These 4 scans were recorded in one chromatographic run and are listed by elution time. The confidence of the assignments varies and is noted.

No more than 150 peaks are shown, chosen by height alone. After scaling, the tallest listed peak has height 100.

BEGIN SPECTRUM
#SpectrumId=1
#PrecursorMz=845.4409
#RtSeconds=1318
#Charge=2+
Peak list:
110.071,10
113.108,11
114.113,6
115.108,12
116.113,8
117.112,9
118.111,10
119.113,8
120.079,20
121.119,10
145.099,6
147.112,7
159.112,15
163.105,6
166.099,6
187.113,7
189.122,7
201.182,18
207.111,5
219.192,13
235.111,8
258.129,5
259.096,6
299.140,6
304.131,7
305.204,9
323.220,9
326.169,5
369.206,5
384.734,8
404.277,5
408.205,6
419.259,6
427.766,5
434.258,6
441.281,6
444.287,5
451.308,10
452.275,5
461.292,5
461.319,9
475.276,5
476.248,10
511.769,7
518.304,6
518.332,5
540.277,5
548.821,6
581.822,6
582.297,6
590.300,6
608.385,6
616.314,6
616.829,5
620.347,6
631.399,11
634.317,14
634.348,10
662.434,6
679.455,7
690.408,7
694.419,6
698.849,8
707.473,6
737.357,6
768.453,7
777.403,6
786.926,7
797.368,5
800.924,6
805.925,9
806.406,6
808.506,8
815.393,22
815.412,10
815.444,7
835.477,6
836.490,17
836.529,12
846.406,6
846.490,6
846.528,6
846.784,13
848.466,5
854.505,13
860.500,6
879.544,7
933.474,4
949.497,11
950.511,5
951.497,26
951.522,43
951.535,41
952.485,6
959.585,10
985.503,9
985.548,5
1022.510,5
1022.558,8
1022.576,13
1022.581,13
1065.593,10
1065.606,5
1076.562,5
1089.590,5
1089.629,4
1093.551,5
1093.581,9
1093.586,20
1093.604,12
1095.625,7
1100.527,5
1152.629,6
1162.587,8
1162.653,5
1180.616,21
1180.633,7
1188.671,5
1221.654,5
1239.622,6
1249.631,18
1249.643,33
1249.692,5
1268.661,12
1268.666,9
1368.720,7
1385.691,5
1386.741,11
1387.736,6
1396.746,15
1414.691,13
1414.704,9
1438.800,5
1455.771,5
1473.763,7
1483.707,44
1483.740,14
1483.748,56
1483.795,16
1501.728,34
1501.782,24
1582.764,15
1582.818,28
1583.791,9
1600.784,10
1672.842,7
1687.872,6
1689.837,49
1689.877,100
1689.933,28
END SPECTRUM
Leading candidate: (itraq8)-RFVEN(deam)AASSFSVA - 0.99
PTMs: an iTRAQ 8-plex tag on the N-terminus and deamidation on N5
Formula: C68[13C]7H116N19[15N]O24
Intensity explained: 33%
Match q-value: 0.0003
Protein's organism: Arachis hypogaea
Marked peaks: 189.122 y2; 461.319 b1; 608.385 b2; 836.490 b4; 951.522 b5; 1022.558 b6; 1093.586 b7; 1180.633 b8; 1414.704 b10; 1501.782 b11; 800.924 b12++; 1076.562 b7-NH3; 581.822 b8-H2O++; 582.297 b8-NH3++; 1249.643 b9-H2O; 1396.746 b10-H2O; 698.849 b10-H2O++; 1483.748 b11-H2O; 1582.818 b12-H2O; 1583.791 b12-NH3; 679.455 a3; 1065.606 a7; 1152.629 a8; 1386.741 a10; 1473.763 a11; 1689.877 parent; 113.108 reporter; 114.113 reporter; 115.108 reporter; 116.113 reporter; 117.112 reporter; 118.111 reporter; 119.113 reporter; 121.119 reporter; 1387.736 a10 isotope

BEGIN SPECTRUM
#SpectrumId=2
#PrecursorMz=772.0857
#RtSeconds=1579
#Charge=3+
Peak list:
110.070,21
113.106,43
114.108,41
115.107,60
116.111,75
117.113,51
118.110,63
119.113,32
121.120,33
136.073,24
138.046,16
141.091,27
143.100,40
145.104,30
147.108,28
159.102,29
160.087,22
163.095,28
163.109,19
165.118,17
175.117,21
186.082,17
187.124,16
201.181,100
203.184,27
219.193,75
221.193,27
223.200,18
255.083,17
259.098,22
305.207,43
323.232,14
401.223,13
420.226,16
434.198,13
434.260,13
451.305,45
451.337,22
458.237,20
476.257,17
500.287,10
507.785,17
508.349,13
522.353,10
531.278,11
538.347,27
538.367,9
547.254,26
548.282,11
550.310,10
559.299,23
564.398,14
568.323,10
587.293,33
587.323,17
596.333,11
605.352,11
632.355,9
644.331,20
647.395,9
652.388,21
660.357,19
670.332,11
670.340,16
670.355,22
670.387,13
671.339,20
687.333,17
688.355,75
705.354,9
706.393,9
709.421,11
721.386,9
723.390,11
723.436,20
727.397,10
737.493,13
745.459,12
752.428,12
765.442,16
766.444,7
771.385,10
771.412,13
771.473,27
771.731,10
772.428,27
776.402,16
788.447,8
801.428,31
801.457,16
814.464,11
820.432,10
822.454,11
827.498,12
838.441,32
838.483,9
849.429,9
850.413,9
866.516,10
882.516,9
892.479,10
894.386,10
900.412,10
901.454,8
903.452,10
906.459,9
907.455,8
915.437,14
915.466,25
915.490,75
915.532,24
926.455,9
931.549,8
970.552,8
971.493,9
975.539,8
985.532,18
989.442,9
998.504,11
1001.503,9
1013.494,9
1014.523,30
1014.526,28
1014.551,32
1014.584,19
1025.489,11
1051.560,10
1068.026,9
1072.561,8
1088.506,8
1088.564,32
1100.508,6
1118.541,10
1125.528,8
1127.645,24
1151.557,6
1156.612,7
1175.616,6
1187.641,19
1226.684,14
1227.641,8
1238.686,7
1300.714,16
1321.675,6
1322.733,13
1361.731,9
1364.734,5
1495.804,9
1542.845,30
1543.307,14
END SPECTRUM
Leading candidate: (itraq8)-N(-nh3)GQTLNVLVSYDANSK(itraq8) - 0.35; or (itraq8)-NGQ(-nh3)TLNVLVSYDANSK(itraq8) - 0.35
Same sequence; the site is what is uncertain.
Marked peaks, taking the likeliest candidate: 538.347 y2; 652.388 y3; 723.436 y4; 838.441 y5; 1001.503 y6; 1088.564 y7; 1187.641 y8; 1300.714 y9; 688.355 b4; 801.428 b5; 915.490 b6; 1014.551 b7; 1127.645 b8; 1226.684 b9; 706.393 y4-NH3; 820.432 y5-H2O; 1495.804 y11-H2O; 670.340 b4-H2O; 671.339 b4-NH3; 660.357 a4; 136.073 imm. Y; 113.106 reporter; 114.108 reporter; 115.107 reporter; 116.111 reporter; 117.113 reporter; 118.110 reporter; 119.113 reporter; 121.120 reporter

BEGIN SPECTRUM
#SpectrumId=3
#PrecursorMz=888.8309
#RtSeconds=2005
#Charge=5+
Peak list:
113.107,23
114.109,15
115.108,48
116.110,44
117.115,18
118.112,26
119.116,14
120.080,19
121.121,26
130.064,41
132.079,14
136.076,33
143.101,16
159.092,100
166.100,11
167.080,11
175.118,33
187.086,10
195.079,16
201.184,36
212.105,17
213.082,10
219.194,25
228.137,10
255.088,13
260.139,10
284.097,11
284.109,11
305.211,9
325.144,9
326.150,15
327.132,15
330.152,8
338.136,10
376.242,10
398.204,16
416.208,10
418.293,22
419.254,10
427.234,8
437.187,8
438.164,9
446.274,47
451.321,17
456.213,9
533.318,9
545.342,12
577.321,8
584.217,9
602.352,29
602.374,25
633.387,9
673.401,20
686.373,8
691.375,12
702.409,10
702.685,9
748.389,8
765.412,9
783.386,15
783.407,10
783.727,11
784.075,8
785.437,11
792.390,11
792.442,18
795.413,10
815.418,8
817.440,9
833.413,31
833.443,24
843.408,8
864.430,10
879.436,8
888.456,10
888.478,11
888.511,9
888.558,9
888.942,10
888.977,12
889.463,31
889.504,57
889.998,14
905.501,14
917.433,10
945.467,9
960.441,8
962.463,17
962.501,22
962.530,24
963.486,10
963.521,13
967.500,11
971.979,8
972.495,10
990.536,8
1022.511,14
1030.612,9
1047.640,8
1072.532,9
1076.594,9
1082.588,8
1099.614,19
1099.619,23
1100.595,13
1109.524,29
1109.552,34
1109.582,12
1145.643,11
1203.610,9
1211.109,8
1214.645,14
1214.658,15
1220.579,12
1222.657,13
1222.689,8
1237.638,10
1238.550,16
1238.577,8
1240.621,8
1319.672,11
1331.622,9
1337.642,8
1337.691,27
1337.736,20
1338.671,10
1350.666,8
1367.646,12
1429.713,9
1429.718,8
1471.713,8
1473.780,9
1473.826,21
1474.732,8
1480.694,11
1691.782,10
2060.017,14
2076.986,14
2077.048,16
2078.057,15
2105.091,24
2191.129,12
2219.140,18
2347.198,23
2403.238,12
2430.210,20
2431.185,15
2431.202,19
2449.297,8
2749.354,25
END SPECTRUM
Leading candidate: (itraq8)-LNAQRPDNRIESEGGYIETWNPNNQEFQ(deam)C(cam)AGVALSR as its M+1 isotope - 0.20; or (itraq8)-LN(deam)AQRPDNRIESEGGYIETWNPNNQEFQ(deam)C(cam)AGVALSR - 0.20; or (itraq8)-LNAQRPDNRIESEGGYIETWN(deam)PNNQEFQ(deam)C(cam)AGVALSR - 0.15; or (itraq8)-LNAQRPDN(deam)RIESEGGYIETWNPNNQEFQ(deam)C(cam)AGVALSR - 0.10
Marked peaks, taking the likeliest candidate: 175.118 y1; 446.274 y4; 545.342 y5; 602.352 y6; 673.401 y7; 833.443 y8; 962.463 y9; 1109.552 y10; 1238.577 y11; 1480.694 y13; 1691.782 y15; 418.293 b1; 1099.614 b7; 2105.091 b16; 1109.582 b17++; 2347.198 b18; 815.418 y8-H2O; 1220.579 y11-H2O; 1082.588 b7-NH3; 962.501 b15-H2O++; 1100.595 b17-H2O++; 2430.210 b19-H2O; 1471.713 b23-NH3++; 228.137 internal-AGV; 326.150 internal-NPN; 327.132 internal-PDN; 136.076 imm. Y; 159.092 imm. W; 305.211 whole tag; 113.107 reporter; 114.109 reporter; 115.108 reporter; 116.110 reporter; 117.115 reporter; 118.112 reporter; 119.116 reporter; 121.121 reporter; 2431.202 b19-H2O isotope

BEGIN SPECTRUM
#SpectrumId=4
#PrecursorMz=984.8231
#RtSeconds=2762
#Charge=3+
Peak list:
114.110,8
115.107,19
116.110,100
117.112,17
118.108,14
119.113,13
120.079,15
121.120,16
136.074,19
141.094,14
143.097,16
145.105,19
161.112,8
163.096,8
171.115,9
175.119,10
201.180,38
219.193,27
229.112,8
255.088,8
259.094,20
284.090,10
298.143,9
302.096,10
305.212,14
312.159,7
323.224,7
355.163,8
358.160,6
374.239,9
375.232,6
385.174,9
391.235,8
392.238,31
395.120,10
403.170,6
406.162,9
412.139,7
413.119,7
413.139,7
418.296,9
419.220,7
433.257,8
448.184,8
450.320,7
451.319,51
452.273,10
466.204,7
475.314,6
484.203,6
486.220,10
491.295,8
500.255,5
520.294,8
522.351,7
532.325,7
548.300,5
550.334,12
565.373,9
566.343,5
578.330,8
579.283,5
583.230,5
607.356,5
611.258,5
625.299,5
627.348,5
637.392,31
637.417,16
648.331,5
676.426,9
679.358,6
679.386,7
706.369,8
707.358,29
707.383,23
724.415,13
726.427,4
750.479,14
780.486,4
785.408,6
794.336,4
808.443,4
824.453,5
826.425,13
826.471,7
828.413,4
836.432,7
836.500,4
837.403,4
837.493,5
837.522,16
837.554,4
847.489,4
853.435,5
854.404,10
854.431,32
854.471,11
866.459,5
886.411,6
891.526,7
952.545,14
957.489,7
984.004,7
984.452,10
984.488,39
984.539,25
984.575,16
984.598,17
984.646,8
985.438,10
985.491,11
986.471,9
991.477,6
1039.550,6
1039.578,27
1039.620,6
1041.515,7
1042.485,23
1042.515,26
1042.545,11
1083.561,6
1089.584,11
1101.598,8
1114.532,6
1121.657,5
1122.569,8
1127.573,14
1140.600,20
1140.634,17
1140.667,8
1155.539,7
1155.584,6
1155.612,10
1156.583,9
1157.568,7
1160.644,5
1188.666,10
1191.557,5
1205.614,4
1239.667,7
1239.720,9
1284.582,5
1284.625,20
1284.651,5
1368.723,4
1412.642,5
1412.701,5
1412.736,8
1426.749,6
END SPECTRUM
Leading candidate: (itraq8)-SWEFMGLEQN(deam)GEVTSN(deam)SIWK(itraq8) - 0.65; or (itraq8)-SWEFMGLEQNGEVTSN(deam)SIWK(itraq8) as its M+1 isotope - 0.25
The 1 Da shift has two readings: isotope or deamidation.
Protein's organism: Arachis hypogaea
Marked peaks, taking the likeliest candidate: 451.319 y1; 637.392 y2; 750.479 y3; 837.522 y4; 952.545 y5; 1039.578 y6; 520.294 y6++; 1140.634 y7; 1239.667 y8; 1368.723 y9; 392.238 b1; 578.330 b2; 707.358 b3; 854.431 b4; 1042.485 b6; 1155.584 b7; 1284.625 b8; 1412.701 b9; 826.425 y12-NH3++; 1041.515 y16-NH3++; 1114.532 y17-H2O++; 836.432 b4-H2O; 550.334 a2; 679.358 a3; 284.090 internal-N(deam)GE-H2O; 302.096 internal-N(deam)GE; 486.220 internal-LEQN(deam); 305.212 whole tag; 114.110 reporter; 115.107 reporter; 116.110 reporter; 117.112 reporter; 118.108 reporter; 119.113 reporter; 121.120 reporter

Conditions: Organism of origin: Arachis hypogaea. Experimental condition: run type: fraction series; material: shell; extract: high-pH reversed-phase peptide fraction; itraq channels: mixed treatment conditions. Proteolysis was carried out with trypsin. Which instrument? TripleTOF 5600.